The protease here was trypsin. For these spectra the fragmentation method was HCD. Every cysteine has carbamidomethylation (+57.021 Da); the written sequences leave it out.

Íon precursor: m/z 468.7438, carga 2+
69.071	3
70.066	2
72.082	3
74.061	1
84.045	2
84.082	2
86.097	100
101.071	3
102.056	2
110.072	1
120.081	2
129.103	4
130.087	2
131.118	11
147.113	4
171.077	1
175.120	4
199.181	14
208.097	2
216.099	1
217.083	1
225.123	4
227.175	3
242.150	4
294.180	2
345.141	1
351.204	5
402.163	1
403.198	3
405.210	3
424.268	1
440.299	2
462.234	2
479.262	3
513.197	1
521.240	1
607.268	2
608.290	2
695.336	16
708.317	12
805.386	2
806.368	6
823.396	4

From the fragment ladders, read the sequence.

Precursor m/z 468.7438 at 2+ works out to 935.473 Da neutral mass.

y ladder, read from the C-terminal end, beginning with water plus a proton (19.018):
y1 147.113: +128.095 = K
y2 294.180: +147.067 = F
y3 351.204: +57.024 = G
y4 479.262: +128.058 = Q
y6 695.336: +216.074 = a gap that fits D + T, or E + S (order open)
y7 823.396: +128.060 = Q
Gap from the last y ion to MH+: 113.08 = L/I

That gives LQ{216.074}QGFK; these steps do not settle the rest. Read L as L or I.

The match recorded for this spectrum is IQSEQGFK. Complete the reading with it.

216.074 Da is SE, whose residues add up to 216.075.
Whole peptide: calculated 935.471 Da, measured 935.473.

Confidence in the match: firm, 99%
Assignments:
mz,ion
147.113,y1
294.180,y2
351.204,y3
479.262,y4
695.336,y6
823.396,y7
242.150,b2
129.103,y1-18
130.087,y1-17
462.234,y4-17
805.386,y7-18
806.368,y7-17
403.198,y7-18(2+)
225.123,b2-17
216.099,QS internal
217.083,SE internal
345.141,QSE internal
402.163,SEQG internal
84.045,immonium E-18
84.082,immonium K-17
86.097,immonium L/I
101.071,immonium Q
102.056,immonium E
120.081,immonium F